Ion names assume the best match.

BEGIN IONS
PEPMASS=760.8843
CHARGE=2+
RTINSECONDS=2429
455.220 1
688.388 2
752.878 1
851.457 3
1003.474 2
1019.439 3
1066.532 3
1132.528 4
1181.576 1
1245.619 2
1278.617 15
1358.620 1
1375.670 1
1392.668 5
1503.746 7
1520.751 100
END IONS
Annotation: 688.388 [y6] | 851.457 [y7 +Y] | 1066.532 [y9 +SQ] | 1181.576 [y10 +D] | 1278.617 [y11 +P] | 1392.668 [y12 +N] | 455.220 [b4] | 1019.439 [b9] | 1132.528 [b10 +L] | 1245.619 [b11 +I] | 1520.751 [p]
First choice: KNPDSQYGELIEK
Confidence: 99%
Mods: none
Elemental formula: C66H105N17O24
Theoretical neutral mass: 1519.7518 Da
Error: +1.5 ppm
Cleavages seen: 9 of 12
Protein: UMP-CMP kinase (CMPK1, P30085)
Species: Homo sapiens
Order not fixed by the main ion series: S5-Q6, G8-E9, E12-K13

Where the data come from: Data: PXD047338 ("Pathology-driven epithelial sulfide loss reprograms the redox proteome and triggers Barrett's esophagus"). Sample origin: Homo sapiens. Experimental condition: material: esophageal biopsy. Proteins were cut into peptides with trypsin. The spectra were recorded on timsTOF Pro 2.